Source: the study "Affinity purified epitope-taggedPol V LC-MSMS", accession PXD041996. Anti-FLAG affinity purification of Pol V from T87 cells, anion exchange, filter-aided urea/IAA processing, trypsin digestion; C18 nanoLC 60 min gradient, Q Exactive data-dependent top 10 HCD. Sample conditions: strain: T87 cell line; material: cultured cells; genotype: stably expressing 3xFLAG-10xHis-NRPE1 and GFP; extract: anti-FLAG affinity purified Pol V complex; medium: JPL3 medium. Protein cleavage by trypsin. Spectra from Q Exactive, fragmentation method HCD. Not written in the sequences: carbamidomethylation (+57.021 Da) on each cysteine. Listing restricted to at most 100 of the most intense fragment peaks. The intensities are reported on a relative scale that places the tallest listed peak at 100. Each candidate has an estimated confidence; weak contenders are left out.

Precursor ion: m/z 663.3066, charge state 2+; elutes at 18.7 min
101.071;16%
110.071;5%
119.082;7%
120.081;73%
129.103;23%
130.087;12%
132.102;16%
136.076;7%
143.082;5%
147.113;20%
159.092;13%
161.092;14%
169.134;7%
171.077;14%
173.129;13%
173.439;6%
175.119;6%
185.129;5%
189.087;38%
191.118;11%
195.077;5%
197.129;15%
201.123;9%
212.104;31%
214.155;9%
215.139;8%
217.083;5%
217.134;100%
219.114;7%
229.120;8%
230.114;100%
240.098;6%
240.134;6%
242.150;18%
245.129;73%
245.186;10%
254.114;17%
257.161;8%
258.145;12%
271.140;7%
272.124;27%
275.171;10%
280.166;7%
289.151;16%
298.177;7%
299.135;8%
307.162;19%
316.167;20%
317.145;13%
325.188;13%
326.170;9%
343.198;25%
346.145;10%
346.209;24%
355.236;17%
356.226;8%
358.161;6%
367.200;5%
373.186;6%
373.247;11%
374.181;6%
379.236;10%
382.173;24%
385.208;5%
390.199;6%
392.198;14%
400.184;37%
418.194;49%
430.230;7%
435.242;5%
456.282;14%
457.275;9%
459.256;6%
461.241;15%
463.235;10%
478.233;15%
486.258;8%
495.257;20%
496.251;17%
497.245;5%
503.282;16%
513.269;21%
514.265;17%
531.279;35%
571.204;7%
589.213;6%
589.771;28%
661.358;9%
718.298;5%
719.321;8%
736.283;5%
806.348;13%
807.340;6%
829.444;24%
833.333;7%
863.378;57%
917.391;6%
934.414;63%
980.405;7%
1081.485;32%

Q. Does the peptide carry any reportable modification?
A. No.

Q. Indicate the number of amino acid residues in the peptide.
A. A total of 12 residues.

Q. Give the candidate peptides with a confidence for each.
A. FPFAGSEEDAQK 99%

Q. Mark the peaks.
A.
ion	m/z
imm Q	101.071
imm F	120.081
y1-H2O	129.103
y1-NH3	130.087
y1	147.113
a2	217.134
b2	245.129
y2-H2O	257.161
y2-NH3	258.145
y2	275.171
int(PFA)	316.167
y3	346.209
int(PFAG)	373.186
b3	392.198
a4	435.242
y4	461.241
b4	463.235
y11++	589.771
y6	719.321
y7	806.348
y8	863.378
y9-NH3	917.391
y9	934.414
b9	980.405
y10	1081.485

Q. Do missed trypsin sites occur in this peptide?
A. None present.

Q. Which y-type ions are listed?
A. y1, y2, y3, y4, y6, y7, y8, y9, y10 and y11.

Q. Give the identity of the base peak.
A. m/z 217.134 is assigned as a2, that is, the first 2 residues (FP), charge 1+, minus CO.